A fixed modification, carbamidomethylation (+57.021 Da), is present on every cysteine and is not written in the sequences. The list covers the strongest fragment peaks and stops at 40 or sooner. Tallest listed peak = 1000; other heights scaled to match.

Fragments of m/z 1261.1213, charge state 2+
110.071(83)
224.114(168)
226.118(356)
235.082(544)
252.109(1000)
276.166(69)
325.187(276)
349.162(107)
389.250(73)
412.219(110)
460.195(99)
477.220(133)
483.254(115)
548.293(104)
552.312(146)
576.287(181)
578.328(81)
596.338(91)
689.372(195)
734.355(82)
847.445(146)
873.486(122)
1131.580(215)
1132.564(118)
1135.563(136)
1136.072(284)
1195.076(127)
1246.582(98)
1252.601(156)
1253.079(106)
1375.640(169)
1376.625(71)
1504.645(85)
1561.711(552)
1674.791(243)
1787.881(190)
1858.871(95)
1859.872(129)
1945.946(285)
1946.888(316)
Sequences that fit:
#1 NHPQVSALLGEEDEEALHYLTR - 0.99
PTMs: none
Monoisotopic mass: 2520.2245 Da
Error: +1.4 ppm
Matched intensity: 84%
Protein: Protein SET (SET, Q01105)
Species: Homo sapiens
Measured neutral mass: 2520.228 Da
Matched peaks: 110.071 imm H, 224.114 a2, 226.118 PQ internal, 235.082 b2-17, 252.109 b2, 276.166 y2, 325.187 PQV internal, 349.162 b3, 389.250 y3, 412.219 PQVS internal, 460.195 b4-17, 477.220 b4, 483.254 PQVSA internal, 548.293 a5, 552.312 y4, 576.287 b5, 596.338 PQVSAL internal, 689.372 y5, 734.355 b7, 847.445 b8, 873.486 y7, 1131.580 y9, 1135.563 y20(2+), 1136.072 y20(2+) iso1, 1252.601 precursor-17(2+), 1375.640 y11, 1561.711 y13, 1674.791 y14, 1787.881 y15, 1945.946 y17

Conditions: The sample analysed here came from Homo sapiens. Sample details: clinical group: histologically normal; time: adult; material: B cells; extract: basic reversed-phase peptide fractionation; method: basic reversed-phase fractionation, LTQ Orbitrap Elite; fraction: 09. Tandem mass spectra were obtained by HCD.